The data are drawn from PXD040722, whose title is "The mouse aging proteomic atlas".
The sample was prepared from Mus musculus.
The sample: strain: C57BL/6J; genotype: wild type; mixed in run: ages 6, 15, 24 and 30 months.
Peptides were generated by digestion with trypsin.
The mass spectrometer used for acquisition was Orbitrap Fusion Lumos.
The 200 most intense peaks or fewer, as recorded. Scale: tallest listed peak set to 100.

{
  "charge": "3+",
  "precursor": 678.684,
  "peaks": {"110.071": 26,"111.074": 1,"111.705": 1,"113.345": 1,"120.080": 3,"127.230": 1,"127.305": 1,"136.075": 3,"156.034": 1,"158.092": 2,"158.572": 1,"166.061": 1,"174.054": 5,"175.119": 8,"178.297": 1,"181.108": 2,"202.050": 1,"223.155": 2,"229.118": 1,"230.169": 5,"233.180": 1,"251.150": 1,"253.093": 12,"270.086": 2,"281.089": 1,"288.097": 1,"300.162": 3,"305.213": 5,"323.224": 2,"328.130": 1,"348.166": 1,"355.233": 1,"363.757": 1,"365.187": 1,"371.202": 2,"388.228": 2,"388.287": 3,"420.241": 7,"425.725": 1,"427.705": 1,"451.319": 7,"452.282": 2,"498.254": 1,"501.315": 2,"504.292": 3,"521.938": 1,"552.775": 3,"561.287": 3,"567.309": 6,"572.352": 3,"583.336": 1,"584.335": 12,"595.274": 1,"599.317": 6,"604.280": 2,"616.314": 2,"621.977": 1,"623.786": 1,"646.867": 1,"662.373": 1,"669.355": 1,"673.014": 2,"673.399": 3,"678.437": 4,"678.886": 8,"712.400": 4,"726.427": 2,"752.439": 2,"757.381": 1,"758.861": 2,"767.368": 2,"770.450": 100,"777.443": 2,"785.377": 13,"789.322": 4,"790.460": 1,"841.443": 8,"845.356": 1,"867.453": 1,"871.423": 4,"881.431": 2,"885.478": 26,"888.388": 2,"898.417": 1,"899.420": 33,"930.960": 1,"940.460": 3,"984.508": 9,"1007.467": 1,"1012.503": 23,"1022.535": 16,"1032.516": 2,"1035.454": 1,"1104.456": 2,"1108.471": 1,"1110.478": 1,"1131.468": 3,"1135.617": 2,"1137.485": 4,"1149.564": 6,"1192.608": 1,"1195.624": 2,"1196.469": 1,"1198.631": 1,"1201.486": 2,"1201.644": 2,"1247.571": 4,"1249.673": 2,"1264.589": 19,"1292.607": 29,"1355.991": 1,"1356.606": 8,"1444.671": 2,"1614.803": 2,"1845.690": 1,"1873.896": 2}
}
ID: [+304.2071]-DFW[+31.9898]NLHDPTALNVR - highly likely
Molecular formula: C85[13C]7H137N23[15N]2O27
Calculated mass: 2033.0291 Da
Share of listed intensity explained: 63%
Bond coverage: 12 of 13
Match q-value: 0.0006
Protein match: Caskin-2 (Caskin2, Q8VHK1)
Explained peaks:
- H immonium, 110.07
- H immonium iso1, 111.07
- F immonium, 120.08
- y1-NH3, 158.09
- y1, 175.12
- internal-LH-CO, 223.16
- internal-LH, 251.15
- internal-HD, 253.09
- tag ion, 305.21
- y3-NH3, 371.20
- y3, 388.23
- b1, 420.24
- y4, 501.32
- b2, 567.31
- y5, 572.35
- precursor-NH3+++, 673.01
- y6, 673.40
- y7-H2O, 752.44
- a3, 757.38
- b10-NH3++, 758.86
- b10++, 767.37
- y7, 770.45
- b3, 785.38
- a4, 871.42
- y8, 885.48
- b4, 899.42
- a5, 984.51
- b5, 1012.50
- y9, 1022.54
- y10, 1135.62
- b6, 1149.56
- b7-NH3, 1247.57
- y11, 1249.67
- b7, 1264.59
- b9-H2O, 1444.67
- y13, 1614.80